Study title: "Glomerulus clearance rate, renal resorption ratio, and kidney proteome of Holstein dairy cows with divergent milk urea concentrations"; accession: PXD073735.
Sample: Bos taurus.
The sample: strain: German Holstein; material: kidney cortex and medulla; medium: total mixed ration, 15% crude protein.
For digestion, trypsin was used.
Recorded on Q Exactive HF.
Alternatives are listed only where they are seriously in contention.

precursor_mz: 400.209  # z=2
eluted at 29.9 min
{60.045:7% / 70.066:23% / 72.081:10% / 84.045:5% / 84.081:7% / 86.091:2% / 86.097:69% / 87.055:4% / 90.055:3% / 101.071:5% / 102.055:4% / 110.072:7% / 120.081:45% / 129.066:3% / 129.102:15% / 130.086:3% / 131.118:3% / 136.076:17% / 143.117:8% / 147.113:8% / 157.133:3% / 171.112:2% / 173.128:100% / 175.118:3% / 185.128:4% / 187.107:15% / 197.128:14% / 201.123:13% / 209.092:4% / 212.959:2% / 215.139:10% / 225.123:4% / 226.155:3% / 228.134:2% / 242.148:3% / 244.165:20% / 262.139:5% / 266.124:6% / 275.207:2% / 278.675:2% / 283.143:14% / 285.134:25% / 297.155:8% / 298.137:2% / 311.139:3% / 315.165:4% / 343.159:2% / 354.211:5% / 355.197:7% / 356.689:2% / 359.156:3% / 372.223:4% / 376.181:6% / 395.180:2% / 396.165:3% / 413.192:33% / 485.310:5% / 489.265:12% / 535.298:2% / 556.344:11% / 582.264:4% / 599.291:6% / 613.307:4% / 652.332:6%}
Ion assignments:
90.055,y1
187.107,y2
315.165,y3
599.291,y5
356.689,y6^2
201.123,b2
613.307,b5
297.155,y3-H2O
298.137,y3-NH3
582.264,y5-NH3
60.045,a1
173.128,a2
266.124,int. HQ
285.134,int. FH
413.192,int. FHQ
70.066,imm(P)
84.045,imm(Q-NH3)
86.097,imm(L/I)
101.071,imm(Q)
110.072,imm(H)
120.081,imm(F)
Top hit: SLFHQPA
Confidence: very high, 98%
Mods: none
Molecular formula: C37H54N10O10
Monoisotopic mass: 798.4024 Da
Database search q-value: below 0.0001